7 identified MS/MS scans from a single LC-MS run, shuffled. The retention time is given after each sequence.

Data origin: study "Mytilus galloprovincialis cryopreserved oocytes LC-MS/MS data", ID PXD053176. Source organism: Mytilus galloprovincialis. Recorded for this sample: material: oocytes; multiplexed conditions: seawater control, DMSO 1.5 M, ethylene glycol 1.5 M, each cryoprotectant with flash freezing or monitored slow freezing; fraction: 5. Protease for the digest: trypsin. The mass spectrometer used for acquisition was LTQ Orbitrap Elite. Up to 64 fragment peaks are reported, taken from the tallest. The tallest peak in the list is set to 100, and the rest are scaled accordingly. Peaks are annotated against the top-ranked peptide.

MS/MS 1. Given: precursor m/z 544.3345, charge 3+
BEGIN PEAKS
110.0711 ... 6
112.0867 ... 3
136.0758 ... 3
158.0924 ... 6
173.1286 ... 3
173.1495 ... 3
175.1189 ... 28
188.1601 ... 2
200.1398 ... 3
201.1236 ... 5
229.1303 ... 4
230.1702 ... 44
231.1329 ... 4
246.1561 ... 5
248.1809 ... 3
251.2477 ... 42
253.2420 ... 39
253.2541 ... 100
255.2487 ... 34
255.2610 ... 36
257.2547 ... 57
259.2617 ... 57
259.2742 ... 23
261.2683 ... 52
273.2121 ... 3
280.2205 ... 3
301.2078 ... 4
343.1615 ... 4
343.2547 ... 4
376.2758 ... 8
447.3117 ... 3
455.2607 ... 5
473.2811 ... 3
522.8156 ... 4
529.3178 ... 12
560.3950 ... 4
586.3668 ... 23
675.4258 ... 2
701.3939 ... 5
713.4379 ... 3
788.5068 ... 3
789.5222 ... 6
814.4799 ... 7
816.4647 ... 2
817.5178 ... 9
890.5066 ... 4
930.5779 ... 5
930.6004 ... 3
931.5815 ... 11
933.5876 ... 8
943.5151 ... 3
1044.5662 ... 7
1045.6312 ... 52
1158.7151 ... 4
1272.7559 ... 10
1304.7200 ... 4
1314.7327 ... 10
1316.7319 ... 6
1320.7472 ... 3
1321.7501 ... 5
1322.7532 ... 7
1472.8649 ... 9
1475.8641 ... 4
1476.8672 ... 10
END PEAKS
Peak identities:
  175.1189 y1 +R
  246.1561 y2 +A
  473.2811 y4 +NL
  586.3668 y5 +I
  701.3939 y6 +D
  814.4799 y7 +I
  943.5151 y8 +E
  1044.5662 y9 +T
  817.5178 b3 +(+229.16)-K(+229.16)TE
  930.6004 b4 +I
  1045.6312 b5 +D
  1158.7151 b6 +I
  1272.7559 b7 +N
  158.0924 y1-NH3
  229.1303 y2-NH3
  789.5222 a3
  343.1615 int DIN
  112.0867 immonium R-NH3
  230.1702 whole tag
Rank 1: (+229.16)-K(+229.16)TEIDINLAR (confidence 99%)
Eluted at 97.4 min

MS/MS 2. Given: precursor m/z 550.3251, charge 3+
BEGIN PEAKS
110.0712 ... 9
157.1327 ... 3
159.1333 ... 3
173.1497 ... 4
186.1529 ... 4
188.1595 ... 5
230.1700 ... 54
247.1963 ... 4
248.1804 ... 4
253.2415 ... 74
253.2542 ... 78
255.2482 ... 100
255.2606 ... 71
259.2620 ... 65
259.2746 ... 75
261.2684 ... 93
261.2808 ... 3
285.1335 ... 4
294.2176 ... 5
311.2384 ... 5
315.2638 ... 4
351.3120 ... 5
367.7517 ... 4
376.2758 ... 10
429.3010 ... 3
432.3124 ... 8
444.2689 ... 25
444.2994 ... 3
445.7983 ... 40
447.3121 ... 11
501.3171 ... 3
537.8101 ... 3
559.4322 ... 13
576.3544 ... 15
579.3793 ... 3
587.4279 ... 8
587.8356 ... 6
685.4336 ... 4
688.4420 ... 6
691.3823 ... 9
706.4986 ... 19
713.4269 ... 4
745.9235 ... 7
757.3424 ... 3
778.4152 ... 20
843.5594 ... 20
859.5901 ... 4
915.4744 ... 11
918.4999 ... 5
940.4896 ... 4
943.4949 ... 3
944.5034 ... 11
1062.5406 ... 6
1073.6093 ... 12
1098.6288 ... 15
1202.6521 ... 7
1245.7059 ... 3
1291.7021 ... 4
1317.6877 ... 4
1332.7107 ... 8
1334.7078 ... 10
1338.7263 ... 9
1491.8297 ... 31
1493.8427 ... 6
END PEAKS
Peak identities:
  376.2758 y1 +K(+229.16)
  447.3121 y2 +A
  576.3544 y3 +E
  691.3823 y4 +D
  778.4152 y5 +S
  915.4744 y6 +H
  1062.5406 y7 +F
  587.4279 b1 +(+229.16)-K(+229.16)
  294.2176 b1++
  367.7517 b2++ +F
  1073.6093 b5 +HSD
  1202.6521 b6 +E
  429.3010 y2-H2O
  559.4322 a1
  706.4986 a2
  843.5594 a3
  110.0712 immonium H
  230.1700 whole tag
Rank 1: (+229.16)-K(+229.16)FHSDEAK(+229.16) (confidence 99%)
Eluted at 56.3 min

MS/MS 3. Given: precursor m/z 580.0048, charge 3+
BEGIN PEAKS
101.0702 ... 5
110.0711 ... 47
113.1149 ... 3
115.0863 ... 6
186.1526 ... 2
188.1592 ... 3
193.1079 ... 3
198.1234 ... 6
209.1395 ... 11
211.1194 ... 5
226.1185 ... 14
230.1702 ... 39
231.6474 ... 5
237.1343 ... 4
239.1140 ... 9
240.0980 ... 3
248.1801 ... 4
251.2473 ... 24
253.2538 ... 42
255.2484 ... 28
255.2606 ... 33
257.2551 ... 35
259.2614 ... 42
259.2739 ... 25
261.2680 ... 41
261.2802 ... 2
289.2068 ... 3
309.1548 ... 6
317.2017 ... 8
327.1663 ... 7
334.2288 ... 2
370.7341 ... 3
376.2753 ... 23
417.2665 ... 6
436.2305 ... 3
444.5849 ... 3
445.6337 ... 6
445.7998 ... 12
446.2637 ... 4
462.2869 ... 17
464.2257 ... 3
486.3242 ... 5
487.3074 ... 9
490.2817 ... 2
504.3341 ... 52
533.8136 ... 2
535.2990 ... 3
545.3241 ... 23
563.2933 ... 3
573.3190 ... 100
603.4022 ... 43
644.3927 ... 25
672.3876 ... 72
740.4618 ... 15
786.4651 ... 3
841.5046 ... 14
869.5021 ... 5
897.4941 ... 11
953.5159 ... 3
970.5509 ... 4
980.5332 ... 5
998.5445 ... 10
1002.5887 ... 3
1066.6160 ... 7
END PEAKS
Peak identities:
  376.2753 y1 +K(+229.16)
  504.3341 y2 +Q
  603.4022 y3 +V
  740.4618 y4 +H
  370.7341 y4++
  841.5046 y5 +T
  1066.6160 y7 +PQ
  533.8136 y7++
  317.2017 b1 +(+229.16)-S
  573.3190 b3 +QQ
  672.3876 b4 +V
  897.4941 b6 +PQ
  998.5445 b7 +T
  486.3242 y2-H2O
  487.3074 y2-NH3
  980.5332 b7-H2O
  289.2068 a1
  417.2665 a2
  545.3241 a3
  644.3927 a4
  970.5509 a7
  869.5021 precursor++
  198.1234 int PQ-CO
  209.1395 int HV-CO
  211.1194 int TH-CO
  226.1185 int PQ
  237.1343 int HV
  239.1140 int TH
  309.1548 int PQT-H2O
  327.1663 int PQT
  464.2257 int PQTH
  563.2933 int PQTHV
  101.0702 immonium Q
  110.0711 immonium H
  230.1702 whole tag
Rank 1: (+229.16)-SQQVPQTHVQK(+229.16) (confidence 99%)
Eluted at 60.7 min

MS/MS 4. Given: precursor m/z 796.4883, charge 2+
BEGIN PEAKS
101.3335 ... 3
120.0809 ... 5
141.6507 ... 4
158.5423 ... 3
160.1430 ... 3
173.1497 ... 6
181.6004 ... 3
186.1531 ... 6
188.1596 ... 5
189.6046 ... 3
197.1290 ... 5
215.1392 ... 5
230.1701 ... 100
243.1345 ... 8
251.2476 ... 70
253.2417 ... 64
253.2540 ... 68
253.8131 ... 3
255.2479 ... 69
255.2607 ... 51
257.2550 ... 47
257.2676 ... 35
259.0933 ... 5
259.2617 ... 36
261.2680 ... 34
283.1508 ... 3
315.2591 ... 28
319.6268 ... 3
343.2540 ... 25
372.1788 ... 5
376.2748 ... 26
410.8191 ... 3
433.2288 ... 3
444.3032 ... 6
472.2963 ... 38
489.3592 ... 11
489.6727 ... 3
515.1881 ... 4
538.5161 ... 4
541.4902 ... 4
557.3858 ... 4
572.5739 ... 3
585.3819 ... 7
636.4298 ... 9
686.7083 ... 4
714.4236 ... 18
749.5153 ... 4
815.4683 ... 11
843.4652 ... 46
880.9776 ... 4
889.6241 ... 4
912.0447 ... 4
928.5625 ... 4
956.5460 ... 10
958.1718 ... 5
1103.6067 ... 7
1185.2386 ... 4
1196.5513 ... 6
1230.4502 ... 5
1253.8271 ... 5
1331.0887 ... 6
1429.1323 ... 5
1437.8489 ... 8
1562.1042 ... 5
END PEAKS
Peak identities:
  376.2748 y1 +K(+229.16)
  489.3592 y2 +L
  636.4298 y3 +F
  749.5153 y4 +I
  343.2540 b1 +(+229.16)-I
  472.2963 b2 +E
  585.3819 b3 +I
  714.4236 b4 +E
  843.4652 b5 +E
  956.5460 b6 +I
  1103.6067 b7 +F
  315.2591 a1
  444.3032 a2
  557.3858 a3
  815.4683 a5
  372.1788 int EIE
  120.0809 immonium F
  230.1701 whole tag
Rank 1: (+229.16)-IEIEEIFLK(+229.16) (confidence 99%)
Eluted at 175.3 min

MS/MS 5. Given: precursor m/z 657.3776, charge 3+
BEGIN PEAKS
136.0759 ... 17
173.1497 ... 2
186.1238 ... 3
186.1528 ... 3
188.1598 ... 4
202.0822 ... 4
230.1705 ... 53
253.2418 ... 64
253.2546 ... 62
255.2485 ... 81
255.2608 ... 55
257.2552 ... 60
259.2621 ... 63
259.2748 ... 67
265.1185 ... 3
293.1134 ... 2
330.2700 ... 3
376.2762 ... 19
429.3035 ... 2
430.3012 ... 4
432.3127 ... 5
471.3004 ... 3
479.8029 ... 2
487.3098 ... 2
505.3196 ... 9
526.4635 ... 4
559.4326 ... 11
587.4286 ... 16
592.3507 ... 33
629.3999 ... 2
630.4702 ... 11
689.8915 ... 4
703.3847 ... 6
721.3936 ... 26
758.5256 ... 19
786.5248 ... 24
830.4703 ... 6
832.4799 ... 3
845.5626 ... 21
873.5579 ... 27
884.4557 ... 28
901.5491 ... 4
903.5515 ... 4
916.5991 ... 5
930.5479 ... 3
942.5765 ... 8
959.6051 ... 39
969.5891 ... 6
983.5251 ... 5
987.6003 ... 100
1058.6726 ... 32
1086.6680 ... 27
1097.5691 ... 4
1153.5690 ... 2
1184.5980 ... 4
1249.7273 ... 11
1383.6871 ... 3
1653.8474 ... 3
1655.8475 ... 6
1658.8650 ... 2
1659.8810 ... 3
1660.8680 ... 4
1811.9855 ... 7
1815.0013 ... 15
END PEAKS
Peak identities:
  376.2762 y1 +K(+229.16)
  505.3196 y2 +E
  592.3507 y3 +S
  721.3936 y4 +E
  884.4557 y5 +Y
  983.5251 y6 +V
  1097.5691 y7 +N
  1184.5980 y8 +S
  1383.6871 y10 +AQ
  587.4286 b1 +(+229.16)-K(+229.16)
  786.5248 b3 +AQ
  873.5579 b4 +S
  987.6003 b5 +N
  1086.6680 b6 +V
  1249.7273 b7 +Y
  689.8915 b8++ +E
  487.3098 y2-H2O
  703.3847 y4-H2O
  969.5891 b5-H2O
  559.4326 a1
  630.4702 a2
  758.5256 a3
  845.5626 a4
  959.6051 a5
  1058.6726 a6
  136.0759 immonium Y
  230.1705 whole tag
Rank 1: (+229.16)-K(+229.16)AQSNVYESEK(+229.16) (confidence 99%)
Eluted at 66.8 min

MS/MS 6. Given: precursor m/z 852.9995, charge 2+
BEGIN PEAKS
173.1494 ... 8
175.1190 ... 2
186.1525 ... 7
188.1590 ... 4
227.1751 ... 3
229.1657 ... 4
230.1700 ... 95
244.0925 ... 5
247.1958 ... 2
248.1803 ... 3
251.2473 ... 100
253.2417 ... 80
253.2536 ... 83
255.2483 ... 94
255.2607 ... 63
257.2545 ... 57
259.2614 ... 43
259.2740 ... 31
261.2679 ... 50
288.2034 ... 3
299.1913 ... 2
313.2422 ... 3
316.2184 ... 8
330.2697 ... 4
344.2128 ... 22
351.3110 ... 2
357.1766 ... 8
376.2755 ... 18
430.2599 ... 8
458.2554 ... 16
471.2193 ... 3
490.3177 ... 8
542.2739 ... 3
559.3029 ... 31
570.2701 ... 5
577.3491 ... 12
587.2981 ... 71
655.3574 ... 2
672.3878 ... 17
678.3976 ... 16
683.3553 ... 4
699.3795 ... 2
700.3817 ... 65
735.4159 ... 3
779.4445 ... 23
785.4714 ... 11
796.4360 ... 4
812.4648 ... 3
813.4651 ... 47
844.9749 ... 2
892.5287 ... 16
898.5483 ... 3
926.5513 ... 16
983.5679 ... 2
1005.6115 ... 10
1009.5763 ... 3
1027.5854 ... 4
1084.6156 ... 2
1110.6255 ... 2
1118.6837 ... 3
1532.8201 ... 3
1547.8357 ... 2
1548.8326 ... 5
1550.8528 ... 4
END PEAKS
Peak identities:
  376.2755 y1 +K(+229.16)
  490.3177 y2 +N
  577.3491 y3 +S
  678.3976 y4 +T
  779.4445 y5 +T
  892.5287 y6 +I
  1005.6115 y7 +L
  344.2128 b1 +(+229.16)-N
  458.2554 b2 +N
  587.2981 b3 +E
  700.3817 b4 +L
  813.4651 b5 +L
  926.5513 b6 +I
  672.3878 y10-H2O++
  570.2701 b3-NH3
  683.3553 b4-NH3
  796.4360 b5-NH3
  1110.6255 b8-H2O
  316.2184 a1
  430.2599 a2
  559.3029 a3
  785.4714 a5
  898.5483 a6
  357.1766 int NEL
  230.1700 whole tag
Rank 1: (+229.16)-NNELLITTSNK(+229.16) (confidence 99%)
Eluted at 103.1 min

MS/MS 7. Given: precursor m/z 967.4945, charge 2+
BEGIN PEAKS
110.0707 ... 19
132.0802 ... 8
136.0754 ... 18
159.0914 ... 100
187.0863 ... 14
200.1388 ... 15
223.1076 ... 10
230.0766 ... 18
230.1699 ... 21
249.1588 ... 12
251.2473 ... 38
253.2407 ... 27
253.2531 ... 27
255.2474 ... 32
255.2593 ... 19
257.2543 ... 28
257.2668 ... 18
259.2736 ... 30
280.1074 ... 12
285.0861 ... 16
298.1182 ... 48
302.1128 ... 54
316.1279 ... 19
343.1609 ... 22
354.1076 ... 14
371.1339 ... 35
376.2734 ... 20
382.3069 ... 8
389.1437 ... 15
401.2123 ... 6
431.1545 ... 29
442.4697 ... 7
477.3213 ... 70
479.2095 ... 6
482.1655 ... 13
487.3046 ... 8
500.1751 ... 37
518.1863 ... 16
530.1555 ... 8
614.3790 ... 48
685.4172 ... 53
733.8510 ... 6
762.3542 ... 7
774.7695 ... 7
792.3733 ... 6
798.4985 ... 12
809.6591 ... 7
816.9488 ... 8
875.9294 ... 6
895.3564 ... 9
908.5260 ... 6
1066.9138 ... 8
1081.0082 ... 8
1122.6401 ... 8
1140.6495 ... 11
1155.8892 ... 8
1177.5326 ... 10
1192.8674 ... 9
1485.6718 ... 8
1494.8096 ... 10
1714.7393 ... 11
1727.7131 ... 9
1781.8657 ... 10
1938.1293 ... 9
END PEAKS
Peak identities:
  376.2734 y1 +K(+229.16)
  477.3213 y2 +T
  614.3790 y3 +H
  685.4172 y4 +A
  798.4985 y5 +I
  1140.6495 y8 +DNL
  316.1279 b2 +(+42.01)-SW
  431.1545 b3 +D
  518.1863 b4 +S
  1122.6401 y8-H2O
  298.1182 b2-H2O
  500.1751 b4-H2O
  230.0766 int DN
  302.1128 int WD
  343.1609 int IDN
  371.1339 int WDS-H2O
  389.1437 int WDS
  479.2095 int DSYI
  110.0707 immonium H
  136.0754 immonium Y
  159.0914 immonium W
  230.1699 whole tag
Rank 1: (+42.01)-SWDSYIDNLIAHTK(+229.16) (confidence 99%)
Eluted at 190.9 min